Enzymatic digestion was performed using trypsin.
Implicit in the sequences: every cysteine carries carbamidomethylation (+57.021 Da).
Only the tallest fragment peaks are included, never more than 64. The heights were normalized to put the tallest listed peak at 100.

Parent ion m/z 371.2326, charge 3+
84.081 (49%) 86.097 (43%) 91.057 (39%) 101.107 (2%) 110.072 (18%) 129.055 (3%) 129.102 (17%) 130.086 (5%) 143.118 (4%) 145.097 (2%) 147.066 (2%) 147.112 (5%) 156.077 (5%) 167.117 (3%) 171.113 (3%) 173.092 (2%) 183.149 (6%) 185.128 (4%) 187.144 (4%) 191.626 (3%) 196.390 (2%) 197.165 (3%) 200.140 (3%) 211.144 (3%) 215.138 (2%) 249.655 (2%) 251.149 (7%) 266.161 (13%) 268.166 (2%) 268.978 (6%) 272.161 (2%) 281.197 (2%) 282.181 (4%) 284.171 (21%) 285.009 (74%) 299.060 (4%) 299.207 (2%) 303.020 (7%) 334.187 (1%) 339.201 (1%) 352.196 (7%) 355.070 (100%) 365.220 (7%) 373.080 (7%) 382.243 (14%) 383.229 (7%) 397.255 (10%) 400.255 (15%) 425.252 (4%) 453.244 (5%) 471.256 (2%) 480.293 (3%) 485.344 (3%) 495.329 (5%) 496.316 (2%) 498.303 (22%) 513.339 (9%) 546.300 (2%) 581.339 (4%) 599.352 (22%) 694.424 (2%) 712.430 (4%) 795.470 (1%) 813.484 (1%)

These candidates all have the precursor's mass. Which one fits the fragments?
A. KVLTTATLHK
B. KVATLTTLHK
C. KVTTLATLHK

B, i.e. KVATLTTLHK. The b and y ion matches total 5 for A, 11 for B and 5 for C.

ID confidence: confident
Interpreted peaks: {"84.081": "immonium K-NH3", "86.097": "immonium L/I", "599.352": "y5", "498.303": "y4", "284.171": "y2", "110.072": "immonium H", "129.102": "y1-H2O", "400.255": "b4", "382.243": "b4-H2O", "266.161": "y2-H2O", "397.255": "y3", "513.339": "b5", "383.229": "b4-NH3", "352.196": "int(TLH)", "147.112": "y1", "495.329": "b5-H2O", "453.244": "int(TTLH)", "130.086": "y1-NH3", "581.339": "y5-H2O", "282.181": "b3-NH3", "712.430": "y6", "485.344": "a5", "211.144": "b2-NH3", "191.626": "b4-H2O(2+)", "480.293": "y4-H2O", "299.207": "b3", "272.161": "int(VAT)", "694.424": "y6-H2O", "101.107": "a1", "281.197": "b3-H2O", "496.316": "b5-NH3", "249.655": "y4(2+)", "795.470": "y7-H2O", "813.484": "y7", "334.187": "int(TLH-H2O)"}